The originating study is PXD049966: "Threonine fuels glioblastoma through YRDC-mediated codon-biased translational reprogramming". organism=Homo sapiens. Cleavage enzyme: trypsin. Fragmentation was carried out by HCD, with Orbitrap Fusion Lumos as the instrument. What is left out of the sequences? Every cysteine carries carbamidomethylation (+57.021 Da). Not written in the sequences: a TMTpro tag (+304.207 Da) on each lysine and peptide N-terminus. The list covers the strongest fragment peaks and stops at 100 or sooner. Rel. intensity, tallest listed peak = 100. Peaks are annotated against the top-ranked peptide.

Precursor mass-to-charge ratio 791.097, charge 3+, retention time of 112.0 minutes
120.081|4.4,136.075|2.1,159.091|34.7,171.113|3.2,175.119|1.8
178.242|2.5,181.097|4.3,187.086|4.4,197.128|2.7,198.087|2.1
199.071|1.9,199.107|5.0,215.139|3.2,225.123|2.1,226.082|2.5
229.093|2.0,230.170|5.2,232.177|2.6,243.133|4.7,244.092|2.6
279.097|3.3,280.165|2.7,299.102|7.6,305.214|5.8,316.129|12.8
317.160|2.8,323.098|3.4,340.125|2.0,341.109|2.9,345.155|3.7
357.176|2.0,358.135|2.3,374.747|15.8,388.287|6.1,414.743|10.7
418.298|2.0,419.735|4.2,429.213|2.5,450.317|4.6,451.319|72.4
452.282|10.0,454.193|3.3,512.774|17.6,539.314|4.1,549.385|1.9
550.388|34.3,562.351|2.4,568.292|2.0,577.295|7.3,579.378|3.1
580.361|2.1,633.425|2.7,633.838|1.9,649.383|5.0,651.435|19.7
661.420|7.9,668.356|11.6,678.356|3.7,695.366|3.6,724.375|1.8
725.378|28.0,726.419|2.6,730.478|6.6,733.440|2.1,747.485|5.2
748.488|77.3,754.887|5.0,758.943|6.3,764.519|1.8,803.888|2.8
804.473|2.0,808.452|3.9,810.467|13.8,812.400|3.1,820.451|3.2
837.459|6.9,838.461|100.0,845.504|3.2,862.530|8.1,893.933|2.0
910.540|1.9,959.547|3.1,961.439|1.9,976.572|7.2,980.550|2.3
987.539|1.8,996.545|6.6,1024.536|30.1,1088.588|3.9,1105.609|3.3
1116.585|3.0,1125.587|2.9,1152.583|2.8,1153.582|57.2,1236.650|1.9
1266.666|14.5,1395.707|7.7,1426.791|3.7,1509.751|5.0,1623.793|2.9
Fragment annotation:
451.319  y1
550.388  y2
651.435  y3
748.488  y4
374.747  y4++
862.530  y5
976.572  y6
1105.609  y7
452.282  b1
539.314  b2
668.356  b3
725.378  b4
838.461  b5
1024.536  b6
1153.582  b7
1266.666  b8
1395.707  b9
1509.751  b10
1623.793  b11
633.425  y3-H2O
730.478  y4-H2O
845.504  y5-NH3
959.547  y6-NH3
1088.588  y7-NH3
820.451  b5-H2O
810.467  a5
996.545  a6
1125.587  a7
171.113  GL internal
181.097  PT-H2O internal
199.107  PT internal
215.139  EI-CO internal
225.123  EI-H2O internal
226.082  EN-H2O internal
229.093  NN internal
243.133  EI internal
244.092  EN internal
316.129  WE internal
340.125  ENN-H2O internal
357.176  IEN internal
358.135  ENN internal
429.213  LWE internal
120.081  immonium F
159.091  immonium W
305.214  tag ion
Proposed sequence: FSEGLWEIENNPTVK 0.99
Formula: C96[13C]14H169N21[15N]4O32
Calculated mass: 2370.2717 Da
Matched intensity: 76%
Bond coverage: 14 of 14
From protein: Hepatoma-derived growth factor (HDGF, P51858)
Protein positions: 82-96
Organism: Homo sapiens
Specificity: one end was not made by the enzyme